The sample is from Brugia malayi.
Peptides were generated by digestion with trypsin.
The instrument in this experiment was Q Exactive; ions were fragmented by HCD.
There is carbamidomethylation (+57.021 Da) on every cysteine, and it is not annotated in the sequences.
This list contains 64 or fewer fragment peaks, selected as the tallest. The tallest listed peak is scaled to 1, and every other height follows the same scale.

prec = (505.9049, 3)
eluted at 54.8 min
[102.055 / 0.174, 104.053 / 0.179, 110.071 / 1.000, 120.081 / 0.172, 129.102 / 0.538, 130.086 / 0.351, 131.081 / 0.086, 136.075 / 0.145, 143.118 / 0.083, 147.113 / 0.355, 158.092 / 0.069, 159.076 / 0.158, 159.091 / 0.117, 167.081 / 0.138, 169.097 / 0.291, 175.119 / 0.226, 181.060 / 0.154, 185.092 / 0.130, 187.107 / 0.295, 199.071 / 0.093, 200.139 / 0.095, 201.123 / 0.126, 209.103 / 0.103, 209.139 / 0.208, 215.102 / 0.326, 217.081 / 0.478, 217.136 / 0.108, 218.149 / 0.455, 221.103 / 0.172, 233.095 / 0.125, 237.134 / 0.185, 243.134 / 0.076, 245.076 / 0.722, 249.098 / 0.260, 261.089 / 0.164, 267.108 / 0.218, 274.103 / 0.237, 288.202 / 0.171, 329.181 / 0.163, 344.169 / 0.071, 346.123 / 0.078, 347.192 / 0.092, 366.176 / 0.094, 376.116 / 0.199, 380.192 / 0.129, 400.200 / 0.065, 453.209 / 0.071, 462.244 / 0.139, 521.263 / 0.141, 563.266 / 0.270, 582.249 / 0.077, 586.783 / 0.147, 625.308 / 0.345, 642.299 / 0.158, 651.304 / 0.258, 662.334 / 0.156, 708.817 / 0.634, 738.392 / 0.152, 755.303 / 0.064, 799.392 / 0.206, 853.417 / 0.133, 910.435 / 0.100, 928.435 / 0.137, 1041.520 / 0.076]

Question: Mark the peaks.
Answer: 147.113: y1, 218.149: y2, 347.192: y3, 563.266: y5, 662.334: y6, 799.392: y7, 400.200: y7^2, 928.435: y8, 1041.520: y9, 521.263: y9^2, 586.783: y10^2, 651.304: y11^2, 708.817: y12^2, 215.102: b2, 129.102: y1-H2O, 130.086: y1-NH3, 200.139: y2-H2O, 201.123: y2-NH3, 329.181: y3-H2O, 642.299: y11-H2O^2, 187.107: a2, 199.071: int TD-H2O, 209.139: int HV-CO, 217.081: int TD, 233.095: int EM-CO, 237.134: int HV, 243.134: int LE, 245.076: int DE, 249.098: int EH-H2O, 261.089: int EM, 267.108: int EH, 346.123: int TDE, 366.176: int EHV, 376.116: int DEM, 380.192: int LEH, 453.209: int HVTD, 102.055: Imm-E, 104.053: Imm-M, 110.071: Imm-H

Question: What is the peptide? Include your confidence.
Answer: {"VDEMLEHVTDEAK": 0.99}

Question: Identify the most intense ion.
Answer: At m/z 110.071: Imm-H, corresponding to the immonium ion of histidine.

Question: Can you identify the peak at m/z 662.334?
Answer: The peak at m/z 662.334 belongs to y6, i.e. the last 6 residues (VTDEAK), charge 1+.

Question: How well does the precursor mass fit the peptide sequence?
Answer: The calculated m/z equals 505.9047; accordingly, the error equals +0.4 ppm.